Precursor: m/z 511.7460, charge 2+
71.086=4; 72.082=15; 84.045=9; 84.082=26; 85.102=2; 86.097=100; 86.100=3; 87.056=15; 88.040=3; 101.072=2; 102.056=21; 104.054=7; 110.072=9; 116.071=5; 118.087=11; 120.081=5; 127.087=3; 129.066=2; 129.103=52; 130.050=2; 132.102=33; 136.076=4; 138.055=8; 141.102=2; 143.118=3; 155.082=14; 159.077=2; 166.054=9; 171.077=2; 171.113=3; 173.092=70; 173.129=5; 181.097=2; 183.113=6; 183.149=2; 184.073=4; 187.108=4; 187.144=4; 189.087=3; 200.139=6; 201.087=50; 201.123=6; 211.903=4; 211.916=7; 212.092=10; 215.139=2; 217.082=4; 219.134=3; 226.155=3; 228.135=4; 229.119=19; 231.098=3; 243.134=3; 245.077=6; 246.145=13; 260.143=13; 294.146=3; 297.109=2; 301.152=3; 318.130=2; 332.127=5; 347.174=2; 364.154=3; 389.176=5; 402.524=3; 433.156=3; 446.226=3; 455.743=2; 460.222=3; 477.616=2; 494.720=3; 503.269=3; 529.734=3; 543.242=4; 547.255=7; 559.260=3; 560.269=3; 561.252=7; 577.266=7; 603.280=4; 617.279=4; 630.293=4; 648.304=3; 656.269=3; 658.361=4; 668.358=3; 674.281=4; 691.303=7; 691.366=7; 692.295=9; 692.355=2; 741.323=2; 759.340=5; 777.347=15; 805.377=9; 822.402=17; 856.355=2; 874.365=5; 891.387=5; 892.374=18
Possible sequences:
* AEMKSTENL 99%
Mods: none; Theoretical neutral mass: 1021.4750 Da; Precursor error: +2.4 ppm; Matched intensity: 57%; Backbone bonds with an ion: 7 of 8; Protein's organism: Homo sapiens
Identified fragments:
132.102  y1
246.145  y2
691.366  y6
822.402  y7
201.087  b2
332.127  b3
460.222  b4
547.255  b5
648.304  b6
777.347  b7
389.176  b7++
891.387  b8
228.135  y2-H2O
229.119  y2-NH3
805.377  y7-NH3
630.293  b6-H2O
759.340  b7-H2O
874.365  b8-NH3
173.092  a2
171.077  ST-H2O internal
189.087  ST internal
231.098  TE internal
260.143  MK internal
318.130  STE internal
347.174  MKS internal
446.226  KSTE internal
84.045  immonium E-H2O
84.082  immonium K-NH3
86.097  immonium L/I
87.056  immonium N
102.056  immonium E
104.054  immonium M

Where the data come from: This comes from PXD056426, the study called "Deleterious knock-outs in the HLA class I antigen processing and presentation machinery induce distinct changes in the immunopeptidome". The analysed material came from Homo sapiens. Sample details: strain: HAP1; material: cultured cells; extract: HLA class I immunopeptides (W6/32 immunoprecipitation). No enzymatic digestion preceded the measurement of these peptides. The instrument in this experiment was Q Exactive HF; ions were fragmented by HCD.